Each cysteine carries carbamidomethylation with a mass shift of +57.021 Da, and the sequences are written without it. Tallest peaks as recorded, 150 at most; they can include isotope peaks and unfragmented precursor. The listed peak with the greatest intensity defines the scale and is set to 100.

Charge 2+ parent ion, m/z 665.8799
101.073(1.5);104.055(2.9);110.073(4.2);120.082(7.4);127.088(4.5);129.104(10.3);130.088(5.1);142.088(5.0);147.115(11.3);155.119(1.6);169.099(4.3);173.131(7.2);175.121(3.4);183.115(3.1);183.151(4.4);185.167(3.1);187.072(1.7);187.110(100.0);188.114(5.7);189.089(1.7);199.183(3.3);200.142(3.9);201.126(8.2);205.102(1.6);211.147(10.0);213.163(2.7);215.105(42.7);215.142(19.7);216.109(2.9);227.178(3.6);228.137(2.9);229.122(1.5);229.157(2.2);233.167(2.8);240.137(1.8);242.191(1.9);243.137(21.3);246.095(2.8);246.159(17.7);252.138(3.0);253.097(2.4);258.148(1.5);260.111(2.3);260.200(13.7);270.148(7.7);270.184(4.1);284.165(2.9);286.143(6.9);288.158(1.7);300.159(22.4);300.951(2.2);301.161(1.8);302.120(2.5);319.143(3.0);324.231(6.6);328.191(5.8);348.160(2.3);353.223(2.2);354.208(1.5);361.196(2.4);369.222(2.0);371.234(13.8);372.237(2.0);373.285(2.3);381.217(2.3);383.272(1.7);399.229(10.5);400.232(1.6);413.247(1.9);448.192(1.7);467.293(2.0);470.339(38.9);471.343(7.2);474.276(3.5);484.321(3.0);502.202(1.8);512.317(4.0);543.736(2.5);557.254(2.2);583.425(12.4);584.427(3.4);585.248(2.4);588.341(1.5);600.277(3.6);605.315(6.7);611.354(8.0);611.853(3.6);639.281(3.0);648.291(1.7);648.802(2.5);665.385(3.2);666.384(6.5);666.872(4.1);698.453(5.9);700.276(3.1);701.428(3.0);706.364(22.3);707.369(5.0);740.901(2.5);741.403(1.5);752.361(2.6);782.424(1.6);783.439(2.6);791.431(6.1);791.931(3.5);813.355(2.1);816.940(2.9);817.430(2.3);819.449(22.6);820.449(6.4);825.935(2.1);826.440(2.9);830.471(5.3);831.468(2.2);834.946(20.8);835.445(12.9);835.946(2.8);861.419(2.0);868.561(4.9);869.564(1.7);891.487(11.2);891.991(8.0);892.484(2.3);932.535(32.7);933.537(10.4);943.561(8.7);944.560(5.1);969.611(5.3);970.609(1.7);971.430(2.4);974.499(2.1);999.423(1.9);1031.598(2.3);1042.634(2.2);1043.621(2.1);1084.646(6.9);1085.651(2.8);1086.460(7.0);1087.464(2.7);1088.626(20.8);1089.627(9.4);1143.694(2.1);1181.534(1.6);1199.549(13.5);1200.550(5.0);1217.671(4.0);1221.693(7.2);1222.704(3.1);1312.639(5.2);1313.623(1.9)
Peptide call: IEGVLLTMLDAR - near certain
Modified residues: none | Calculated monoisotopic mass: 1329.7326 Da | Precursor mass error: +9.5 ppm | Precursor neutral mass: 1329.745 Da | Stretches of unproven order: L9-D10
Peak assignments: 104.055: immonium M, 175.121: y1, 215.142: a2, 243.137: b2, 246.159: y2, 270.184: internal-GVL, 286.143: internal-EGV, 300.159: b3, 301.161: b3 M+1, 371.234: a4, 372.237: a4 M+1, 381.217: b4-H2O, 383.272: internal-GVLL, 399.229: b4, 400.232: b4 M+1, 474.276: y4, 484.321: a5, 512.317: b5, 605.315: y5, 706.364: y6, 707.369: y6 M+1, 819.449: y7, 820.449: y7 M+1, 932.535: y8, 933.537: y8 M+1, 1031.598: y9, 1088.626: y10, 1089.627: y10 M+1, 1217.671: y11
Likely interfering peptide: DVISTMQHDTGIDIPLLK, 3+, precursor 666.03. Ions: 147.115: y1, 215.105: b2, 260.200: y2, 328.191: b3, 373.285: y3, 470.339: y4, 583.425: y5, 698.453: y6, 868.561: y8, 969.611: y9, 1221.693: y11

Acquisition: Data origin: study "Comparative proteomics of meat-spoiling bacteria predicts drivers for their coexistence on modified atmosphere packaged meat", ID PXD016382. Sample conditions: material: bacterial cells; medium: meat simulation medium; time: exponential growth phase. Protease for the digest: trypsin. MS/MS on Q Exactive HF-X, fragmentation by HCD.